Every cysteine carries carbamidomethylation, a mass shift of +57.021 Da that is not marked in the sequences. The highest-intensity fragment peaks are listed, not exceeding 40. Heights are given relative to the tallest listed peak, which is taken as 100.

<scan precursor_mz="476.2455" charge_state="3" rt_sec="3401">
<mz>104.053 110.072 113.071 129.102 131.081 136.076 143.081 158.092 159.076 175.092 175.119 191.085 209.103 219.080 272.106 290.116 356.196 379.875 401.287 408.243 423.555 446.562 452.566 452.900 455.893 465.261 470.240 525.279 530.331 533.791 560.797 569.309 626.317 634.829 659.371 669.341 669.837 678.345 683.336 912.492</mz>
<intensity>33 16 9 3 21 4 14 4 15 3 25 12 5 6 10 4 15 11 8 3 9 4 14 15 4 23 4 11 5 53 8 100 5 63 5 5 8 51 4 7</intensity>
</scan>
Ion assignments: y1 +R 175.119 | y3 +LL 401.287 | y4 +E 530.331 | y5 +E 659.371 | y6 2+ +R 408.243 | y7 2+ +N 465.261 | y8 2+ +H 533.791 | y9 2+ +A 569.309 | y9 3+ 379.875 | y10 2+ +M 634.829 | y10 3+ 423.555 | y11 2+ +S 678.345 | y11 3+ 452.566 | b2 +AS 159.076 | b3 +M 290.116 | y1-NH3 158.092 | y7-NH3 912.492 | y8-NH3 2+ 525.279 | y9-NH3 2+ 560.797 | y10-NH3 2+ 626.317 | y11-H2O 2+ 669.341 | y11-NH3 2+ 669.837 | b3-H2O 272.106 | a2 131.081 | p-H2O 3+ 470.240 | int. SM-CO 191.085 | int. AH 209.103 | int. SM 219.080 | imm(M) 104.053 | imm(H) 110.072 | y11 3+ isotope 452.900
Plausible peptides:
* ASMAHNREELLR - very high, 99%
Modified residues: none
Precursor mass error: -0.0 ppm
Bond coverage: 10 of 11

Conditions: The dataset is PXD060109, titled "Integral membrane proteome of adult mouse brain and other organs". Material from Mus musculus was analysed. Experimental condition: genotype: wild type; material: spleen; extract: integral membrane fraction (carbonate-extracted); time: adult. enzyme=trypsin.